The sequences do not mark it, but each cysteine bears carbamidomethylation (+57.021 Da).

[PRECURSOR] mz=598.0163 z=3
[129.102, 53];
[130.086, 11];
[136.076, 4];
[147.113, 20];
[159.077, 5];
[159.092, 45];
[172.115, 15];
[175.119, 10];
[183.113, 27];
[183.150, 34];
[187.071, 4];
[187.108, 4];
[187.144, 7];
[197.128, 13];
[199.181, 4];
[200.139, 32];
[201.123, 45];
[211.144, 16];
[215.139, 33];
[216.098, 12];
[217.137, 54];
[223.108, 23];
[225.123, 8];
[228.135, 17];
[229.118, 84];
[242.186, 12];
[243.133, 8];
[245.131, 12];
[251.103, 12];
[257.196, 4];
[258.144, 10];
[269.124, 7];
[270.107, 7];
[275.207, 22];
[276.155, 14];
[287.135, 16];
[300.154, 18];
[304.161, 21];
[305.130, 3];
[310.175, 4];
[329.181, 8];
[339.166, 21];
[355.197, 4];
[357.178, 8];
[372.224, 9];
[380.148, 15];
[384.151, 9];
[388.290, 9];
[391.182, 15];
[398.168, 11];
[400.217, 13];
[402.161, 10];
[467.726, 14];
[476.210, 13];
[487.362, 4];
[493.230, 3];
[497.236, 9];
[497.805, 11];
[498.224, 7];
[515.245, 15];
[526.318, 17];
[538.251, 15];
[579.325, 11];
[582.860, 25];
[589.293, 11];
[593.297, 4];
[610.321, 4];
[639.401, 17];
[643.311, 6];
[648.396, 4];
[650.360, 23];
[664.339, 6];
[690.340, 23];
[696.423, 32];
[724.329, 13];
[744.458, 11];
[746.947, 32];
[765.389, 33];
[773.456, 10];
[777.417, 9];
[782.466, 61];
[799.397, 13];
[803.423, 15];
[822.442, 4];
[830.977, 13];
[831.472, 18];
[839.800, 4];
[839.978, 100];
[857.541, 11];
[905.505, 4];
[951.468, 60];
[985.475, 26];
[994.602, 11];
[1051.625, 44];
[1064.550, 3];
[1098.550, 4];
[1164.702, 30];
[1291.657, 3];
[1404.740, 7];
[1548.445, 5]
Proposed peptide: IDATNIIGHIQEVLKK - 99%
PTMs: none
Intensity explained: 54%
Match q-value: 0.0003
Source protein: transketolase (PSYICH_LOCUS14143, A0A9P0DD90)
Location: 606-621
Species: Psylliodes chrysocephalus
Precursor neutral mass: 1791.027 Da
Residues whose order the peaks leave open: Q11-E12
Assigned peaks: 129.10: y1-18; 130.09: y1-17; 147.11: y1; 159.08: internal-DA-28; 187.07: internal-DA; 200.14: internal-NI-28; 201.12: a2; 216.10: internal-TN; 228.14: internal-NI; 229.12: b2; 242.19: internal-LK; 257.20: y2-18; 269.12: internal-ATN-18; 275.21: y2; 287.14: internal-ATN; 300.15: b3; 329.18: internal-TNI; 339.17: internal-QEV-18; 357.18: internal-QEV; 388.29: y3; 400.22: internal-ATNI; 402.16: internal-DATN; 487.36: y4; 497.24: b5-18; 497.81: y8^2; 498.22: b5-17; 515.25: b5; 526.32: y9^2; 582.86: y10^2; 610.32: b6-18; 639.40: y11^2; 696.42: y12^2; 744.46: y6; 746.95: y13^2; 773.46: y14-18^2; 782.47: y14^2; 830.98: y15-18^2; 831.47: y15-17^2; 839.98: y15^2; 857.54: y7; 994.60: y8; 1051.63: y9; 1164.70: y10; 1404.74: b13

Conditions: The specimen is from Psylliodes chrysocephalus. Sample details: material: whole body, adult females (pool of 4). Protease for the digest: trypsin. Acquisition details: instrument Q Exactive, fragmentation HCD.